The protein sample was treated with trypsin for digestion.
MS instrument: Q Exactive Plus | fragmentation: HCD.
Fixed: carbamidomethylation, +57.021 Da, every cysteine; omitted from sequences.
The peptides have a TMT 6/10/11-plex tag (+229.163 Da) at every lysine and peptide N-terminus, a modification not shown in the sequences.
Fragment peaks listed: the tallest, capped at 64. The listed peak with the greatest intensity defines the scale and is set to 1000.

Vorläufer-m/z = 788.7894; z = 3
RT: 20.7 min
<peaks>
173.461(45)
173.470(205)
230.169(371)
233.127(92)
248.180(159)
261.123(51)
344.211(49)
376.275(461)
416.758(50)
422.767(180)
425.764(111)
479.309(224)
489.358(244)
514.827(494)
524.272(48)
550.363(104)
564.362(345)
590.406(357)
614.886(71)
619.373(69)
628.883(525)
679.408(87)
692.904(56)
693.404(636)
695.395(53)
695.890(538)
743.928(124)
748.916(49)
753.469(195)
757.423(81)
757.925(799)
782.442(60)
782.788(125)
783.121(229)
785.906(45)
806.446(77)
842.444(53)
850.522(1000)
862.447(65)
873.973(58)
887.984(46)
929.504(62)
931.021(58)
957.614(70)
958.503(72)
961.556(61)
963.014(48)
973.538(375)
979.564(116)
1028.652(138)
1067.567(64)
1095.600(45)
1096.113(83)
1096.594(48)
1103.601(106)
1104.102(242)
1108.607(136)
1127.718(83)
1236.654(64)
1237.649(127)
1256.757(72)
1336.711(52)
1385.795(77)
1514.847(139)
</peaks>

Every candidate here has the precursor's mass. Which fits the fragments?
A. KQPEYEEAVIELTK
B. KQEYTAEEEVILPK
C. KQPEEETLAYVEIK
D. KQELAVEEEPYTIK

Answer: D
b and y ions that find a matching peak: 3 for A, 2 for B, 3 for C and 25 for D.

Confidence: confident
Fragment matches:
* 230.169 = cleaved tag
* 233.127 = PY-CO internal
* 261.123 = PY internal
* 376.275 = y1+
* 416.758 = y5-H2O++
* 422.767 = b3++
* 425.764 = y5++
* 479.309 = b4++
* 489.358 = y2+
* 514.827 = b5++
* 564.362 = b6++
* 590.406 = y3+
* 628.883 = b7++
* 693.404 = b8++
* 748.916 = b9-H2O++
* 753.469 = y4+
* 757.925 = b9++
* 782.788 = p-H2O+++
* 783.121 = p-NH3+++
* 806.446 = b10++
* 850.522 = y5+
* 887.984 = b11++
* 929.504 = b12-H2O++
* 957.614 = b4+
* 961.556 = y6-H2O+
* 979.564 = y6+
* 1028.652 = b5+
* 1108.607 = y7+
* 1127.718 = b6+
* 1237.649 = y8+
* 1256.757 = b7+
* 1336.711 = y9+
* 1385.795 = b8+
* 1514.847 = b9+